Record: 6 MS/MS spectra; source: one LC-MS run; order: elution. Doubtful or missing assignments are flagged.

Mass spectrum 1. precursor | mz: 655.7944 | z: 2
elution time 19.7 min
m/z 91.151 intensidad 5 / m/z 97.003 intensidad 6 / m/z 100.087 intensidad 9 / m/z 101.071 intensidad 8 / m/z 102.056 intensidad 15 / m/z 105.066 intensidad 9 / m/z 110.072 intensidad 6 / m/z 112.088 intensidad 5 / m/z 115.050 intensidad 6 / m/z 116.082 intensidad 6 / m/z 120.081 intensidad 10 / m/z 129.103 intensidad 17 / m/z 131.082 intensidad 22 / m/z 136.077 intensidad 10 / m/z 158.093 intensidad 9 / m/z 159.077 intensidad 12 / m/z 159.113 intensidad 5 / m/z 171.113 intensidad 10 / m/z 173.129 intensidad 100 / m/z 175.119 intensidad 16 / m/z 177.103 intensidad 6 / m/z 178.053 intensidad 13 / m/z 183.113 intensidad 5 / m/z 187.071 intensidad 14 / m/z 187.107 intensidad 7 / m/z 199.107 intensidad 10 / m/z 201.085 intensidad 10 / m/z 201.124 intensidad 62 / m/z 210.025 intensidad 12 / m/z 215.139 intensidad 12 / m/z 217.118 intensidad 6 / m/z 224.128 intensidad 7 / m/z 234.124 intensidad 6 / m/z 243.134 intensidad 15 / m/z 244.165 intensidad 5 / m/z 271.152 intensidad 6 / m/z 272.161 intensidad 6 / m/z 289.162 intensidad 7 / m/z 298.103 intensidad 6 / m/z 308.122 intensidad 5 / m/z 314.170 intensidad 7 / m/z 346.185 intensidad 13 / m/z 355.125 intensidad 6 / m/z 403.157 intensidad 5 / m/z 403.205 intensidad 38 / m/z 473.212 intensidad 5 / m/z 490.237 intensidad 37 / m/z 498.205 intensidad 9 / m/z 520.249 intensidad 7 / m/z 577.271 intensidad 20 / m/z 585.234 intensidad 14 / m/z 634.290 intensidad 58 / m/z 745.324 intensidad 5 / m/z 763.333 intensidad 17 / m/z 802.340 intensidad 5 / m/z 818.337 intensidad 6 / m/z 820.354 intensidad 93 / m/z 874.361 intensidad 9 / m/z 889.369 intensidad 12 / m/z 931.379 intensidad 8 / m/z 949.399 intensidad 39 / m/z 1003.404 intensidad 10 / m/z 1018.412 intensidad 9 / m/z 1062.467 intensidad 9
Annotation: none
Peptide matches: not identified
Observed mass: 1309.574 Da

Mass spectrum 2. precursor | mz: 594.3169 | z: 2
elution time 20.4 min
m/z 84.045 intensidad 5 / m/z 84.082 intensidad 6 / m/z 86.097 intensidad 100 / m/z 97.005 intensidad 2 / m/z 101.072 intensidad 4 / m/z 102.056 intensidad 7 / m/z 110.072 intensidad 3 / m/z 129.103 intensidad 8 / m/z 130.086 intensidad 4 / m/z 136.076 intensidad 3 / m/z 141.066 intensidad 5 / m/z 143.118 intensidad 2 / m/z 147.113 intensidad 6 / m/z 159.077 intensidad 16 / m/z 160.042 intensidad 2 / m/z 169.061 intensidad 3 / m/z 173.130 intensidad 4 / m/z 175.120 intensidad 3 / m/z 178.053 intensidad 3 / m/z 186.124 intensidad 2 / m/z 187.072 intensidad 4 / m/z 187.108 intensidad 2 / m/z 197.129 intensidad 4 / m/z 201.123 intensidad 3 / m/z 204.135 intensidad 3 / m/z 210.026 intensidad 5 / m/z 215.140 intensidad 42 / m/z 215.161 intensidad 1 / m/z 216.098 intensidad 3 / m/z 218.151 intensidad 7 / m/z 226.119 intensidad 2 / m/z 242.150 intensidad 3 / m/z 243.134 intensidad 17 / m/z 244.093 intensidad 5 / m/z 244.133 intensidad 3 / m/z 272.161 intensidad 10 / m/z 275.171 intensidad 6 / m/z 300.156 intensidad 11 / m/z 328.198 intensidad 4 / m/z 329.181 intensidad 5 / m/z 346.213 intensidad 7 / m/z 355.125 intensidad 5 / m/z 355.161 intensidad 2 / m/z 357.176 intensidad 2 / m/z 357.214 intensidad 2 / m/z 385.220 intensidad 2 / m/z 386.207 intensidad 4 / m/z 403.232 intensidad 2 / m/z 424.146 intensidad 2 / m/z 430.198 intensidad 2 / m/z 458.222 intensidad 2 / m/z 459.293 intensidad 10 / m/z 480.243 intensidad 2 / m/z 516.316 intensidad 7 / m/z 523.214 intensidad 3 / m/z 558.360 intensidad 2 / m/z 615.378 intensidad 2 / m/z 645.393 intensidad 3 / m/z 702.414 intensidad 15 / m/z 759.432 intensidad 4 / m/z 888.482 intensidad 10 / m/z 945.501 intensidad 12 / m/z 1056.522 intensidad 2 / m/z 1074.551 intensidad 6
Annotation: immonium E-H2O 84.05, immonium K-NH3 84.08, immonium L/I 86.10, immonium Q 101.07, immonium E 102.06, y1-H2O 129.10, y1-NH3 130.09, y1 147.11, int(EG-CO) 159.08, int(EG-H2O) 169.06, int(EG) 187.07, int(SV) 187.11, y2-NH3 201.12, a2 215.14, int(GE[+57.0215]-CO) 216.10, y2 218.15, int(LQ) 242.15, b2 243.13, int(GE[+57.0215]) 244.09, a3 272.16, b3 300.16, y3-H2O 328.20, y3-NH3 329.18, y3 346.21, int(GSVL) 357.21, y4 459.29, y5 558.36, y6 645.39, y7 702.41, y8 888.48, y9 945.50, y10 1074.55
Peptide matches:
1) IEGE[+57.0215]GSVLQAK [leaning, 75%]
Observed mass: 1186.619 Da

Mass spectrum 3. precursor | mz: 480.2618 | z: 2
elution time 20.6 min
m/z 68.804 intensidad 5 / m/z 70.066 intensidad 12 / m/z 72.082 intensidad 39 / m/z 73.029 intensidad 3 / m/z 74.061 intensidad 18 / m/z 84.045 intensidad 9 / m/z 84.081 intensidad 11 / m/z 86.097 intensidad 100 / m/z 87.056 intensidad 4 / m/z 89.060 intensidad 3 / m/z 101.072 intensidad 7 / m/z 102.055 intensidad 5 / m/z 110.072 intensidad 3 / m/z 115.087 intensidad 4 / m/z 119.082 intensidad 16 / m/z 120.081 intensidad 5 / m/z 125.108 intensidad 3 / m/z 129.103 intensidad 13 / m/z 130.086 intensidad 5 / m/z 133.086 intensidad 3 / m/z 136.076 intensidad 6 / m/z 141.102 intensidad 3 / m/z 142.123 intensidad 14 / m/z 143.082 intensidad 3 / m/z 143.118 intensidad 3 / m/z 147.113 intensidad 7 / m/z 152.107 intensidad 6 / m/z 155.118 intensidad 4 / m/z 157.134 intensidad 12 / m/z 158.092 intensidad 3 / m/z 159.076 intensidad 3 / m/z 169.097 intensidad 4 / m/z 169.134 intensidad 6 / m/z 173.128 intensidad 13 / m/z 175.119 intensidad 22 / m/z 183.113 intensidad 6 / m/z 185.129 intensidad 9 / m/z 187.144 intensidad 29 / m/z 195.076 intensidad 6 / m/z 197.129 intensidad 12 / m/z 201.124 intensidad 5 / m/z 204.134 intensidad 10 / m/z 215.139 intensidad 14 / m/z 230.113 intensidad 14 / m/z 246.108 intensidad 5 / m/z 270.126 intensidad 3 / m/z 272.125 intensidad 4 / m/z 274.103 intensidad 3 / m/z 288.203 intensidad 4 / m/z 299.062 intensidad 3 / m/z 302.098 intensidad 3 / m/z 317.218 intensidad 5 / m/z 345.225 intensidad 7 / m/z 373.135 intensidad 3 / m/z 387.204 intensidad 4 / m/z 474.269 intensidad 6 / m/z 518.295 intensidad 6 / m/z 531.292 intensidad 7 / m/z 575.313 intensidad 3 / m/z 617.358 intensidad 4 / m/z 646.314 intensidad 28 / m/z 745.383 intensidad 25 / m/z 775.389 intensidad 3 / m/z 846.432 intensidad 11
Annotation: immonium V 72.08, immonium T 74.06, immonium E-H2O 84.05, immonium L/I 86.10, immonium E 102.06, y1-NH3 158.09, int(TV-CO) 173.13, y1 175.12, int(TV-H2O) 183.11, a2 187.14, b2-H2O 197.13, int(TV) 201.12, b2 215.14, int(VD[+57.0215]) 272.13, int(D[+57.0215]E-CO) 274.10, int(D[+57.0215]E) 302.10, y3 345.23, int(D[+57.0215]EA) 373.14, y4 474.27, y5 646.31, y6 745.38, y7 846.43
Peptide matches:
1) LTVD[+57.0215]EAVR [tentative, 50%]
2) LTVDE[+57.0215]AVR [doubtful, 25%]
These differ only in where the modification sits.
Observed mass: 958.509 Da

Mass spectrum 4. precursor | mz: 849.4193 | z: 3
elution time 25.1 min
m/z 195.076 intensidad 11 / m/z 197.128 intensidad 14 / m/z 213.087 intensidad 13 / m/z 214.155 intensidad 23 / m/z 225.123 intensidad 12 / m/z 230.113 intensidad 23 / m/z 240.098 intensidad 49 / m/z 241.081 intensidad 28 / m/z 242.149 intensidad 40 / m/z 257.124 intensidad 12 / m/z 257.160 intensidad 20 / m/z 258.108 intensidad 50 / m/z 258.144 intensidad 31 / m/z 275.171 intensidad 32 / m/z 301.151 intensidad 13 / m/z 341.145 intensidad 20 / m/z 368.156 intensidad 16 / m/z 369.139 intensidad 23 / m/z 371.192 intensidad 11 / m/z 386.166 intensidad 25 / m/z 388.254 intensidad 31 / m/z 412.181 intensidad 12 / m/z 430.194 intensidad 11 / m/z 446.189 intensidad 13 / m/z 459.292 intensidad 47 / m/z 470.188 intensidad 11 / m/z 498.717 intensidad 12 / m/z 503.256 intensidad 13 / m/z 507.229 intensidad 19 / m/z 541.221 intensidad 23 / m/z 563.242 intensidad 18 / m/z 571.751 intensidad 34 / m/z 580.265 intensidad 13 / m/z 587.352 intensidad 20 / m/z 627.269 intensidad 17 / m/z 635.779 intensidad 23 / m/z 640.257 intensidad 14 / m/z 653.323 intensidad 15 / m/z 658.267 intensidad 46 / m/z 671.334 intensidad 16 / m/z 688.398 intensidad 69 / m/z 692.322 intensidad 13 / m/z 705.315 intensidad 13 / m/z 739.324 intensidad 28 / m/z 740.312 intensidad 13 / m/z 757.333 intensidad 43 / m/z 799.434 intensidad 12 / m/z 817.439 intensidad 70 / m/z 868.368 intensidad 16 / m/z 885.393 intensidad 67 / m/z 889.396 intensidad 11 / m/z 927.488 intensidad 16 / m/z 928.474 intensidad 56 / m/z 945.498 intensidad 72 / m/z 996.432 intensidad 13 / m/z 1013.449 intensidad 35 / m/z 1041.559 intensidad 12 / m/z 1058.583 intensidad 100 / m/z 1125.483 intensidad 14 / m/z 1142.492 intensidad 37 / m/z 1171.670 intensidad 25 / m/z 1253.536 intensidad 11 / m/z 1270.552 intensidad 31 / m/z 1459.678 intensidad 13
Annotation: y2-NH3 225.12, y2 242.15, y5^2 258.14, b5 640.26, y8 799.43, y9 927.49, y17-NH3^2 945.50, b9 1125.48
Peptide matches:
1) FEEAYEQEVSLQR[+10.0083]QLGNSSVGR[+10.0083] [tentative, 45%]
2) EQSTNSVNQDLLEAEKWPTTQK [doubtful, 20%]
Different peptides fit this precursor.
Observed mass: 2545.236 Da

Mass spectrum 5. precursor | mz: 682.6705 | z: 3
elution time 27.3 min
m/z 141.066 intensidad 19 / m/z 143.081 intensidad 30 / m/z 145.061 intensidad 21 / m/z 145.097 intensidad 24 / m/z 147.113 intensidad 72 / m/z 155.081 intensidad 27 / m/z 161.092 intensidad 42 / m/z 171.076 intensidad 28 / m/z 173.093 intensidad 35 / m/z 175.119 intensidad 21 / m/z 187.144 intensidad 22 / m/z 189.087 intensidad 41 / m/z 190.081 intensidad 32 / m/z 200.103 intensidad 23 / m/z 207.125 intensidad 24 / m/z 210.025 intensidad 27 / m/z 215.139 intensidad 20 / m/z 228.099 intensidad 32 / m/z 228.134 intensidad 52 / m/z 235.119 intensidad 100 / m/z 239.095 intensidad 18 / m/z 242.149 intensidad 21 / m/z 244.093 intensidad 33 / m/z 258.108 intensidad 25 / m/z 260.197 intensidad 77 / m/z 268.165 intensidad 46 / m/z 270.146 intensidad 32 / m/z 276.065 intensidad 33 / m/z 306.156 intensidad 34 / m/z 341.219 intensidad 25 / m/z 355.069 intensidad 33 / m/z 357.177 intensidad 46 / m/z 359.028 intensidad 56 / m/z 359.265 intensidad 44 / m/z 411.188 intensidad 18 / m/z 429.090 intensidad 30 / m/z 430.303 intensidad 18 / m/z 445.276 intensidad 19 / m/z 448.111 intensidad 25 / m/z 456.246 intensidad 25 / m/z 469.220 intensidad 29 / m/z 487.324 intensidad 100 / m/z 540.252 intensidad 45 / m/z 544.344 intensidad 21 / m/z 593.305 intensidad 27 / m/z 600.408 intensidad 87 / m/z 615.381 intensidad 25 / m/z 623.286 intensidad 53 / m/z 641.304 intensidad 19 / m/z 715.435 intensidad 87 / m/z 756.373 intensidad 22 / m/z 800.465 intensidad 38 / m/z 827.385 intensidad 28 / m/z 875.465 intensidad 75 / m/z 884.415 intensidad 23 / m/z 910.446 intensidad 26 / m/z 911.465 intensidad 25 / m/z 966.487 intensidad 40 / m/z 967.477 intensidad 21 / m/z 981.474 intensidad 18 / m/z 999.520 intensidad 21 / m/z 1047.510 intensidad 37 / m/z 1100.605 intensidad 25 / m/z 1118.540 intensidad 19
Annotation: y1 147.11, a2 161.09, b2-H2O 171.08, b2 189.09, int(GAV) 228.13, int(LGA) 242.15, y2 260.20, b3-H2O 270.15, int(PHA) 306.16, int(LGAV) 341.22, int(DLGA) 357.18, y3 359.27, y4 430.30, int(D[+57.0215]C[+57.0215]D) 448.11, int(PHAY) 469.22, y5 487.32, int(PHAYA) 540.25, b6 593.31, y6 600.41, int(PHAYAT) 641.30, y7 715.44, b7 756.37, y8 875.47, b9-H2O 910.45, b10-H2O 981.47, y9 1047.51
Peptide matches:
1) STVPHAYATAD[+57.0215]C[+57.0215]DLGAVLK [leaning, 75%]
Observed mass: 2044.990 Da

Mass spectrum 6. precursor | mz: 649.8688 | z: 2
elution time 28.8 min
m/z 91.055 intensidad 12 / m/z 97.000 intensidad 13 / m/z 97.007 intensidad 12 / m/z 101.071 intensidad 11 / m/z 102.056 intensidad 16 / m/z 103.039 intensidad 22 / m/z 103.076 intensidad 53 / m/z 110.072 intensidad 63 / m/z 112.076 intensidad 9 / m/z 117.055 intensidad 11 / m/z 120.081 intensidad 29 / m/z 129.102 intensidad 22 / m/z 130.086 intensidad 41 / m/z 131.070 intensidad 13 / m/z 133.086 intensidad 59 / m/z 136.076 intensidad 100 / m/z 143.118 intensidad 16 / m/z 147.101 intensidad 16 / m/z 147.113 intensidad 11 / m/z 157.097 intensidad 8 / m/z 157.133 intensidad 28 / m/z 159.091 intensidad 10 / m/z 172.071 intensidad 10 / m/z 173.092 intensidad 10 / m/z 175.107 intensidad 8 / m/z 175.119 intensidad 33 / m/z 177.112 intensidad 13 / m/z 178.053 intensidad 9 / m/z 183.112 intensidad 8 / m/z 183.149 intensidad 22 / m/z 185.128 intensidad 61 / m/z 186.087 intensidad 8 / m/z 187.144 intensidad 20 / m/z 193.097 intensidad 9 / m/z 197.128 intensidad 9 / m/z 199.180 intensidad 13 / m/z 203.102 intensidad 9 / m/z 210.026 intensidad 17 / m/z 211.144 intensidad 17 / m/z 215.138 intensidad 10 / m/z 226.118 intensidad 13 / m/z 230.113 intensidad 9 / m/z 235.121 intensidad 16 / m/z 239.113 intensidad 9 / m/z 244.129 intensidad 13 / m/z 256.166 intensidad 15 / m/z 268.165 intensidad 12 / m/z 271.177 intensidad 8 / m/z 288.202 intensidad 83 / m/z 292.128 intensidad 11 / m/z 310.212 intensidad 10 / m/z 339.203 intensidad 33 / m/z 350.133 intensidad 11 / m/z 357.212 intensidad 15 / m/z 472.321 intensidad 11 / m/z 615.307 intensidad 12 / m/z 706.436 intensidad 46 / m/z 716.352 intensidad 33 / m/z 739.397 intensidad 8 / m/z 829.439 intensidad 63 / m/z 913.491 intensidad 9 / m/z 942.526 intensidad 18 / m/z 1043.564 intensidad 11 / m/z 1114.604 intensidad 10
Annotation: a2 157.13, y1 175.12, b2 185.13, int(AAT-H2O) 226.12, int(AAT) 244.13, b3 256.17, y2-NH3 271.18, y2 288.20, b4-H2O 339.20, b4 357.21, y5 615.31, y6 716.35, y7 829.44, y8 942.53, y9 1043.56, y10 1114.60
Peptide matches:
1) IAATILTS[+27.9949]PDLR [fairly confident, 85%]
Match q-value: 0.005
Observed mass: 1297.723 Da
Order not shown by the fragments: I1-A2, S8-D10

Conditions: Biological source: Mus musculus. Differentiated mouse C2C12 myotubes were pulse-labelled with heavy SILAC amino acids for 6 or 7 hours. Mitochondrial complexes were separated by blue native PAGE and the gel was cut into 48 slices, to measure protein exchange rates within mitochondrial complexes. Mitochondria isolated, digitonin-solubilised, blue native PAGE, 48 gel slices, in-gel trypsin digestion, LC-MS/MS on Q Exactive, MaxQuant iBAQ. Sample details: strain: C2C12; material: differentiated myotubes, mitochondrial fraction; treatment: pulsed SILAC heavy arginine and lysine; time: 6 hours labelling. Proteolytic enzyme: trypsin. These are HCD spectra acquired on Q Exactive.